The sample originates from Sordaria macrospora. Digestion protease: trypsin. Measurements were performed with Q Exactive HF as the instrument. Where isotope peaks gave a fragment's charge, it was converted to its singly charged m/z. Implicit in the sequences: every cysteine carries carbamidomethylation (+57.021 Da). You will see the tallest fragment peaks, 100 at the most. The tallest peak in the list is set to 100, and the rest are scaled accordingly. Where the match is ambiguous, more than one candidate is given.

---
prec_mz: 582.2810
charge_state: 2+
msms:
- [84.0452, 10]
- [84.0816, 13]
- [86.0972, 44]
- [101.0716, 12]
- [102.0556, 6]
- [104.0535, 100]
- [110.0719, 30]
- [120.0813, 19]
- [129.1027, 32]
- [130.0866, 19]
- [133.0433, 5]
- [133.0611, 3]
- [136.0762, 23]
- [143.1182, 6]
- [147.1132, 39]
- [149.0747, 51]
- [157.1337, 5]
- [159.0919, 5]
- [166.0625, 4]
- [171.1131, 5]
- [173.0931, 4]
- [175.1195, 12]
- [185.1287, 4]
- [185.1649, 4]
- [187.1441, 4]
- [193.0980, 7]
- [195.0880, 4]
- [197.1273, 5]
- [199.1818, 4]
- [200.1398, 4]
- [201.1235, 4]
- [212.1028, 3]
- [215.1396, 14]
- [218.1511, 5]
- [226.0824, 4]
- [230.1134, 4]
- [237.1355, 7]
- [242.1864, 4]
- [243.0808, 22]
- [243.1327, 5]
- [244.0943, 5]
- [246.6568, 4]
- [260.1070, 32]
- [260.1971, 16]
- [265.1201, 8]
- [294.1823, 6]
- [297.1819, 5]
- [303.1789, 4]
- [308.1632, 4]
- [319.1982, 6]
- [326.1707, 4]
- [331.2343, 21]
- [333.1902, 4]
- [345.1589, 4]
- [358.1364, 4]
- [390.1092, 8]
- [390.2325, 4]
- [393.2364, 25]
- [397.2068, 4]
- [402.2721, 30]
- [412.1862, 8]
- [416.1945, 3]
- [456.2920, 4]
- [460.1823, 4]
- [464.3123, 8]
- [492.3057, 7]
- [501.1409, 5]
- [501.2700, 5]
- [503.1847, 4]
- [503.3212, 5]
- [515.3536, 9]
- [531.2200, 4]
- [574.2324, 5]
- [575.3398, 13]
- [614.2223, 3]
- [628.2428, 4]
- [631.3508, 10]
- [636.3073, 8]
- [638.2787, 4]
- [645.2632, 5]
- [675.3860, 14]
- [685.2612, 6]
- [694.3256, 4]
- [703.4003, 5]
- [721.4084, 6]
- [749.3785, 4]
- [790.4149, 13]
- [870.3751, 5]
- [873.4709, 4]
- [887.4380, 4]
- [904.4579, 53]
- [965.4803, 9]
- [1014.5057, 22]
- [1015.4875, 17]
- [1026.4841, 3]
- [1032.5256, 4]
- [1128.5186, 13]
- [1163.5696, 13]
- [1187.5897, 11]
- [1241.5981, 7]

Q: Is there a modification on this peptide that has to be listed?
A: Negative.

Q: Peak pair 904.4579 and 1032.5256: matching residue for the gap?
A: Gap: 128.0677 | Match: glutamine (Q) | Residue mass: 128.0586

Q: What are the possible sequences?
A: MQNDCIAALK
Match confidence: 99%

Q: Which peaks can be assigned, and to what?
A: 84.05 = imm Q-NH3, 84.08 = imm K-NH3, 86.10 = imm L/I, 101.07 = imm Q, 104.05 = imm M, 129.10 = y1-H2O+, 130.09 = y1-NH3+, 133.04 = imm C(cam), 147.11 = y1+, 157.13 = internal IA-CO, 185.13 = internal IA, 242.19 = y2-H2O+, 243.08 = b2-NH3+, 260.11 = b2+, 260.20 = y2+, 331.23 = y3+, 345.16 = internal CIA, 358.14 = internal QND, 390.11 = internal NDC, 402.27 = y4+, 416.19 = internal CIAA, 515.35 = y5+, 675.39 = y6+, 790.41 = y7+, 887.44 = y8-NH3+, 904.46 = y8+, 1014.51 = y9-H2O+, 1015.49 = y9-NH3+, 1032.53 = y9+

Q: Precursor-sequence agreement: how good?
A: m/z calculated: 582.2810. Resulting error: 0.0 ppm.